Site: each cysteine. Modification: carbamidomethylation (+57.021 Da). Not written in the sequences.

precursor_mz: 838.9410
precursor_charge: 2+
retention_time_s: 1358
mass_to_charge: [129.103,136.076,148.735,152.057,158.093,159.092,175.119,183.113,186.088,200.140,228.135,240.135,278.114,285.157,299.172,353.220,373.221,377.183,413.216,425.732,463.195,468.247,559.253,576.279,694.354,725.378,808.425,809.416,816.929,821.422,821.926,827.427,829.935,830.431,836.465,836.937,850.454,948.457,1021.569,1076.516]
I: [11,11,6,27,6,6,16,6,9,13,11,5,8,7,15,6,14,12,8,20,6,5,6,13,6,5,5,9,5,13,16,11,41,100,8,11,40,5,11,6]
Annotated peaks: 175.12 [y1 +R], 373.22 [y3 +PT], 850.45 [y7], 425.73 [y7^2+], 725.38 [y13^2+], 228.14 [b2 +QV], 285.16 [b3 +G], 827.43 [b8], 158.09 [y1-17], 948.46 [y8-17], 1076.52 [y9-17], 468.25 [b5-17], 809.42 [b8-18], 200.14 [a2], 829.94 [precursor-18^2+], 830.43 [precursor-17^2+], 136.08 [Imm-Y]
Top hit: QVGLSVQDGTYRPTR, probability 90%
Modified residues: none; Theoretical neutral mass: 1675.8642 Da; Precursor error: +1.9 ppm; Residues whose order the peaks leave open: Q1-V2, L4-D8, G9-R12, P13-T14

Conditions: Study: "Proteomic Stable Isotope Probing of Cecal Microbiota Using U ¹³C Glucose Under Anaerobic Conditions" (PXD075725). Proteomic stable isotope probing was used to identify active members of mouse cecal microbiota that assimilate carbon from glucose. Cecal microbiota were incubated anaerobically in deoxygenated M9 medium with 100% U-13C glucose, and proteins were analysed by metaproteomics to measure 13C incorporation. Sample details: organism: mouse cecal microbiota; treatment: 100% U-13C glucose labelling; medium: deoxygenated M9 medium with 0.3 g/L sodium thioglycolate; setting: anaerobic incubation. The digesting enzyme was trypsin. Fragment spectra were generated by HCD and measured on Orbitrap Fusion Lumos.